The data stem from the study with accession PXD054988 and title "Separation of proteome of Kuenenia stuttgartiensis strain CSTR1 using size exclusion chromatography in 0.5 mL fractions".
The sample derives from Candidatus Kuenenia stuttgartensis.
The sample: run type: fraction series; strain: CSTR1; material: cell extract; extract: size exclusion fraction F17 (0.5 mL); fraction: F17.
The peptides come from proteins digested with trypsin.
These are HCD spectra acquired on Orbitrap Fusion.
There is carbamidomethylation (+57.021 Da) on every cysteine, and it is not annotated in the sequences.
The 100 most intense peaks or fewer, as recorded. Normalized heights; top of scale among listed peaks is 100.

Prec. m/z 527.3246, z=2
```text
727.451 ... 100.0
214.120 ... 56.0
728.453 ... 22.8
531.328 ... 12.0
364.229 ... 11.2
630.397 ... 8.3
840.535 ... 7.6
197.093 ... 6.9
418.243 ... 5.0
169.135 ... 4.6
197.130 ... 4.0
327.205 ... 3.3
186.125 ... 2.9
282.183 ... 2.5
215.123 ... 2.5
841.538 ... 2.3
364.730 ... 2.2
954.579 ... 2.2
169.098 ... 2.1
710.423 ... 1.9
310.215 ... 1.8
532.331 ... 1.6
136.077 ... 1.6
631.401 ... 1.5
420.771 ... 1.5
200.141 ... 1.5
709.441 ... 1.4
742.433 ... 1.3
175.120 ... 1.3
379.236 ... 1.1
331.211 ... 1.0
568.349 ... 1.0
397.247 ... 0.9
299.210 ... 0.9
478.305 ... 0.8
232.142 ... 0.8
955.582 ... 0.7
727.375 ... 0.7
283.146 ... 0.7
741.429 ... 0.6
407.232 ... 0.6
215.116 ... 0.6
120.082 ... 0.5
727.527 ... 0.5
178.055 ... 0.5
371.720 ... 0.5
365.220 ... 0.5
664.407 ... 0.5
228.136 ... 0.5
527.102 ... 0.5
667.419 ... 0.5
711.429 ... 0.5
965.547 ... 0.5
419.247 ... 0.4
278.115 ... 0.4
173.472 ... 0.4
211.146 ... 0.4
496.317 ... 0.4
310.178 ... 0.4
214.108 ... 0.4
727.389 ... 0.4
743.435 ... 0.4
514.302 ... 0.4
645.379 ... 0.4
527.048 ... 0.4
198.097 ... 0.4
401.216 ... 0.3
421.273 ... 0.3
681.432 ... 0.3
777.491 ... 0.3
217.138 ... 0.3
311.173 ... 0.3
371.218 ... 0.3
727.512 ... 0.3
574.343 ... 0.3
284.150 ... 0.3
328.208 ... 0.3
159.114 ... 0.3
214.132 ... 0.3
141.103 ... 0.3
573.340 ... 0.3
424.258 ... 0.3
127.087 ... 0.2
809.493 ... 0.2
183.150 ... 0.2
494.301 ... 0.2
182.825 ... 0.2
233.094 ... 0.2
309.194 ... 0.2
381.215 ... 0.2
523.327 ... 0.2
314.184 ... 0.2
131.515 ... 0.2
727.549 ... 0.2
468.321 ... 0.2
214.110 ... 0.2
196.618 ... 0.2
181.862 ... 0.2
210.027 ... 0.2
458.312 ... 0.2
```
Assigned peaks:
* 169.135 = int(PV-28)
* 175.120 = y1
* 183.150 = int(IP-28)
* 186.125 = a2
* 197.093 = b2-17
* 197.130 = int(PV)
* 198.097 = b2-17+i
* 200.141 = int(NI-28)
* 211.146 = int(IP)
* 214.120 = b2
* 214.132 = y2-18
* 215.116 = y2-17
* 215.123 = b2+i
* 228.136 = int(NI)
* 232.142 = y2
* 299.210 = a3
* 309.194 = b3-18
* 310.178 = b3-17
* 310.215 = int(IPV)
* 314.184 = y3-17
* 327.205 = b3
* 328.208 = b3+i
* 331.211 = y3
* 364.229 = y7^2
* 364.730 = y7^2+i
* 397.247 = int(PVLS)
* 401.216 = y4-17
* 407.232 = b4-17
* 418.243 = y4
* 419.247 = y4+i
* 420.771 = y8^2
* 421.273 = y8^2+i
* 424.258 = b4
* 496.317 = int(PVLSV)
* 514.302 = y5-17
* 523.327 = b5
* 531.328 = y5
* 532.331 = y5+i
* 630.397 = y6
* 631.401 = y6+i
* 709.441 = y7-18
* 710.423 = y7-17
* 711.429 = y7-17+i
* 727.451 = y7
* 840.535 = y8
* 841.538 = y8+i
* 954.579 = y9
* 955.582 = y9+i
Best hit: VNIPVLSVGR
Assignment confidence: 0.99
Competing matches: -
Precursor error: +0.4 ppm
Explained intensity: 84%
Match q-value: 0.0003
Precursor neutral mass: 1052.635 Da
Specificity: one end was not made by the enzyme
Residues the ladder does not order: none